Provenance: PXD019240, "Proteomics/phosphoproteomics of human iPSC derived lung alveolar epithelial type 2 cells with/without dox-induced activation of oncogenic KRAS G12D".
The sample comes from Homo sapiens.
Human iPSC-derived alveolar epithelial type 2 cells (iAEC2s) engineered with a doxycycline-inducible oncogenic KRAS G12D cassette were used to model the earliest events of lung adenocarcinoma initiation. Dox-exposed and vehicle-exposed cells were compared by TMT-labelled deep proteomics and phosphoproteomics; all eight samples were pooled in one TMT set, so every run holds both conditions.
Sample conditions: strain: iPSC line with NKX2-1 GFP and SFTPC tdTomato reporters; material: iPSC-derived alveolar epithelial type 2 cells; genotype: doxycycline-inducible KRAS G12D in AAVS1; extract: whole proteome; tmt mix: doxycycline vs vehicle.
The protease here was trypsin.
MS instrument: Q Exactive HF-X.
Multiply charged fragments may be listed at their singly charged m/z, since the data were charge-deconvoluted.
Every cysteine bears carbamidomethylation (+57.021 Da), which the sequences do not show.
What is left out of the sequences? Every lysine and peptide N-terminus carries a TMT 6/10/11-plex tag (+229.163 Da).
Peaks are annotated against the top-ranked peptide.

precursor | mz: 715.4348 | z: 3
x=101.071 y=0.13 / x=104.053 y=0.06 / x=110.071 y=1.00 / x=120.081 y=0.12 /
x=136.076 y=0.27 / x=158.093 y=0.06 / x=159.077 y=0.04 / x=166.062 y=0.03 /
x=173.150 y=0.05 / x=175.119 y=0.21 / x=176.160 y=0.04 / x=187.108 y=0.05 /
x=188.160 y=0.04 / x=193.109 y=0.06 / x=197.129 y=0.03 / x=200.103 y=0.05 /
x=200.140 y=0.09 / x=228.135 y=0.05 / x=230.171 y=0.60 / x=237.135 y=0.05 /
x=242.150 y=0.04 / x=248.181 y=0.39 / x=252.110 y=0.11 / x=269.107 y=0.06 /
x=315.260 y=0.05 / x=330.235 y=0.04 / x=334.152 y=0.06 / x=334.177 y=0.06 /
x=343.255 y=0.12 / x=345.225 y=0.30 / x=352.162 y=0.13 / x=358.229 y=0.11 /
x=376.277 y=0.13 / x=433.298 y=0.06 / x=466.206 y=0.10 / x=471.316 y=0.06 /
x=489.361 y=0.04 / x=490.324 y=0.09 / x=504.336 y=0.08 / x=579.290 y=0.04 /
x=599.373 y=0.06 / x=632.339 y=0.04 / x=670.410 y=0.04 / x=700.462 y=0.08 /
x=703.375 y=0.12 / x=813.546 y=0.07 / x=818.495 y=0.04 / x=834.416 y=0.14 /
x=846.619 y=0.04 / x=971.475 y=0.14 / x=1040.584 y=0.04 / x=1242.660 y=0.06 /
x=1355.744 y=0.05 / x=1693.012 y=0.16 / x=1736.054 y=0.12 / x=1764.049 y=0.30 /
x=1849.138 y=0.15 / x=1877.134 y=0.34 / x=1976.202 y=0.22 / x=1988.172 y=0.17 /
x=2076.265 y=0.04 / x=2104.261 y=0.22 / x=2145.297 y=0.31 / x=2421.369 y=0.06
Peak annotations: Imm-Q 101.071 | cleaved tag 230.171 | a1+ 330.235 | b1+ 358.229 | y1+ 376.277 | b2+ 471.316 | y2+ 489.361 | b3+ 599.373 | b4+ 670.410 | y3+ 846.619
Peptide call: QLQAAEEAVEKLK, 0.90
Chemical formula: C87[13C]12H169N20[15N]3O28
Calculated monoisotopic mass: 2143.2821 Da
Bonds covered: 7 of 12
Species: Homo sapiens
Neutral mass: 2143.283 Da
Residues the ladder does not order: A5-E10